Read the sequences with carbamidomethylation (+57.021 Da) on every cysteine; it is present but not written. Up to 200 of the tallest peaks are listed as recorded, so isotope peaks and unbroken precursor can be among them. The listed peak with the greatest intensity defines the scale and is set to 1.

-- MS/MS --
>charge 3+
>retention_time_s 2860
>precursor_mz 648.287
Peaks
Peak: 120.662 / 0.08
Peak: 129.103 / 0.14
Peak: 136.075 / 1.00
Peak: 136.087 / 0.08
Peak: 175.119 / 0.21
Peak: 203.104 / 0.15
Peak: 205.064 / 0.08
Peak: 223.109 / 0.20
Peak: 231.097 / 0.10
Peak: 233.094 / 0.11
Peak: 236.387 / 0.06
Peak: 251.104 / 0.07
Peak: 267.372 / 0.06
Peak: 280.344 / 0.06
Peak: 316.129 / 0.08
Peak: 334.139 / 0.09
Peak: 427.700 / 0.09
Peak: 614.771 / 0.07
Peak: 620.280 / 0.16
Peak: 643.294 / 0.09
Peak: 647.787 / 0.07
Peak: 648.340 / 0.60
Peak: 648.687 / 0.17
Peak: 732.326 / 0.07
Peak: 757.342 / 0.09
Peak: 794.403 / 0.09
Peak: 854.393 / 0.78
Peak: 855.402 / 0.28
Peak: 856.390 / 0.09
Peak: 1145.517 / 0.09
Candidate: YSTELGM(ox)YQPHCGLDR
How sure: 90%
Modified residues: oxidation on M7
Calculated monoisotopic mass: 1941.8349 Da
Share of listed intensity explained: 66%
Backbone bonds with an ion: 6 of 15
Stretches of unproven order: Y1-S2, T3-M7, Y8-Q9, C12-D15
Fragment annotation: y1 (175.119); y5 (620.280); y6 (757.342); y7 (854.393); y7 2+ (427.700); y9 (1145.517); b2 (251.104); b2-H2O (233.094); b3-H2O (334.139); a2 (223.109); TE-CO internal (203.104); GM(ox) internal (205.064); TE internal (231.097); immonium Y (136.075); y7 isotope (855.402)

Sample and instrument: organism=Homo sapiens. The study asks whether a non-polymerizing form of uromodulin that keeps the external hydrophobic patch (THP+EHP) exists in urine and serum. Uromodulin was immunoprecipitated from human urine (after removing polymerizing THP) or from serum and digested with trypsin or chymotrypsin to map its C terminus by LC-MS/MS with different fragmentation modes. The protein sample was treated with trypsin for digestion. Tandem mass spectra were obtained by HCD.